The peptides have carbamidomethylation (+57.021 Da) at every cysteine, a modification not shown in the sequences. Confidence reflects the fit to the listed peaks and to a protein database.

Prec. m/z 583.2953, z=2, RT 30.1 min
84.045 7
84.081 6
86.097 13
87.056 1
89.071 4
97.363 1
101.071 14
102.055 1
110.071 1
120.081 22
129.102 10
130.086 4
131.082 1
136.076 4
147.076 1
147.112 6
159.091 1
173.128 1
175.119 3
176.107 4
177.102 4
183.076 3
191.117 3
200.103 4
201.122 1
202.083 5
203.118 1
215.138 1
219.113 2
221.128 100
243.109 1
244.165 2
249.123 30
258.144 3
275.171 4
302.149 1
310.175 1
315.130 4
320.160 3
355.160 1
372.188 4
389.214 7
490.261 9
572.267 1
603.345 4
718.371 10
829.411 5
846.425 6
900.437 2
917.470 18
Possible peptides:
* TFAQDLTNQK, probability 0.99
Elemental formula: C50H80N14O18 | Monoisotopic mass: 1164.5775 Da | Precursor mass error: -1.2 ppm | Bonds covered: 8 of 9 | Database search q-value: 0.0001 | Organism: Escherichia coli
Fragment matches: [(147.112, "y1"), (275.171, "y2"), (389.214, "y3"), (490.261, "y4"), (603.345, "y5"), (718.371, "y6"), (846.425, "y7"), (917.470, "y8"), (249.123, "b2"), (320.160, "b3"), (129.102, "y1-H2O"), (130.086, "y1-NH3"), (258.144, "y2-NH3"), (372.188, "y3-NH3"), (829.411, "y7-NH3"), (900.437, "y8-NH3"), (302.149, "b3-H2O"), (221.128, "a2"), (191.117, "int. FA-CO"), (200.103, "int. AQ"), (215.138, "int. LT"), (219.113, "int. FA"), (243.109, "int. NQ"), (315.130, "int. AQD"), (84.045, "imm. Q-NH3"), (84.081, "imm. K-NH3"), (86.097, "imm. L/I"), (87.056, "imm. N"), (101.071, "imm. Q"), (120.081, "imm. F")]

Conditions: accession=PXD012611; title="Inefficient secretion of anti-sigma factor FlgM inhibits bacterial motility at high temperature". The sample originates from Escherichia coli. The sample: run type: fraction series; material: cells; pool: peptides of all growth temperatures (37°C and 42°C); extract: high pH reversed-phase peptide fraction. Cleaved with trypsin. Acquisition was done on Q Exactive.